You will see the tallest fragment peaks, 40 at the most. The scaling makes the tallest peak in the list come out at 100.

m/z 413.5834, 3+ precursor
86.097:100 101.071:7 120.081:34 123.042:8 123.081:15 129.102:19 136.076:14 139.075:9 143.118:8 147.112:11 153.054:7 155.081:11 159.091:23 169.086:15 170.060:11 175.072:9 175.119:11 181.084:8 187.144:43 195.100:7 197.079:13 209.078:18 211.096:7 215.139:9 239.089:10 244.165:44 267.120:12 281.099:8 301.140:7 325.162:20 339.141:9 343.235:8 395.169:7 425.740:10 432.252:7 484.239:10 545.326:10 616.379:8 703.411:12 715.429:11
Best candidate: TLPGLTDVVVPK, 90%
Modified residues: none
Elemental formula: C57H99N13O17
Calculated monoisotopic mass: 1237.7282 Da
Precursor error: +0.1 ppm
Matched intensity: 40%
Cleavages seen: 4 of 11
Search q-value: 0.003
Order not shown by the fragments: T1-L2, P3-V9
Peaks accounted for: 86.097 [imm. L/I] | 129.102 [y1-18] | 147.112 [y1] | 187.144 [a2] | 215.139 [b2] | 244.165 [y2] | 343.235 [y3] | 484.239 [PGLTD internal]

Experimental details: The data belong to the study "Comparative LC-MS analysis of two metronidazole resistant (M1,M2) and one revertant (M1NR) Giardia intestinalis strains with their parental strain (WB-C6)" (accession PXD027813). Sample origin: Giardia lamblia ATCC 50803. Sample conditions: material: trophozoite cells; medium: TYI-S-33; strain: WB-C6; genotype: parental, metronidazole sensitive. Digestion protease: trypsin. The instrument was Q Exactive Plus, and the fragmentation method was HCD.